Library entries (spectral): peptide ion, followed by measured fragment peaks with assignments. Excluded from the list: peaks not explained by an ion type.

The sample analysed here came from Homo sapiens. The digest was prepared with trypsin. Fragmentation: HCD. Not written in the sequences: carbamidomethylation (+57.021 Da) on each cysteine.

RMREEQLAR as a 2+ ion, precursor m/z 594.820
112.087; 3 <Imm-R-NH3>
157.108; 6 <y1-H2O+>
158.092; 2 <y1-NH3+>
175.119; 18 <y1+>
229.129; 1 <y2-NH3+>
271.121; 1 <b2-NH3+>
351.671; 2 <b5++>
407.186; 1 <b6-NH3++>
427.224; 1 <b3-NH3+>
444.248; 7 <b3+>
451.244; 3 <y7++>
487.297; 5 <y4+>
507.760; 3 <b8++>
508.254; 3 <y8-NH3++>
516.765; 27 <y8++>
585.810; 12 <prec-H2O++>
586.302; 100 <prec-NH3++>
598.330; 1 <y5-H2O+>
616.339; 5 <y5+>
685.304; 2 <b5-NH3+>
702.333; 2 <b5+>
727.370; 5 <y6-H2O+>
745.382; 6 <y6+>
813.364; 3 <b6-NH3+>
901.480; 2 <y7+>
926.446; 2 <b7-NH3+>
986.516; 2 <a8+>
997.487; 4 <b8-NH3+>
1014.511; 5 <b8+>
1015.501; 5 <y8-NH3+>
1032.523; 7 <y8+>
Estimated probability: 90%

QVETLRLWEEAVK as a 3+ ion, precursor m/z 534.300
101.072; 9 <a1+>
102.056; 35 <Imm-E>
129.103; 59 <y1-H2O+>
130.087; 48 <y1-NH3+>
147.114; 77 <y1+>
159.093; 17 <Imm-W>
159.113; 6 <y3++>
200.140; 24 <a2+>
210.124; 7 <b2-H2O+>
211.109; 12 <b2-NH3+>
228.135; 8 <b2+>
246.183; 16 <y2+>
317.220; 10 <y3+>
446.264; 10 <y4+>
515.784; 16 <y8++>
528.293; 100 <prec-H2O+++>
569.311; 14 <b9-H2O++>
572.339; 16 <y9++>
575.304; 10 <y5+>
622.857; 40 <y10++>
633.831; 34 <b10-H2O++>
669.349; 29 <b11-H2O++>
678.377; 19 <y11-H2O++>
687.377; 60 <y11++>
710.390; 5 <b6-NH3+>
736.911; 7 <y12++>
761.382; 4 <y6+>
856.448; 3 <y7-H2O+>
Estimated probability: 99%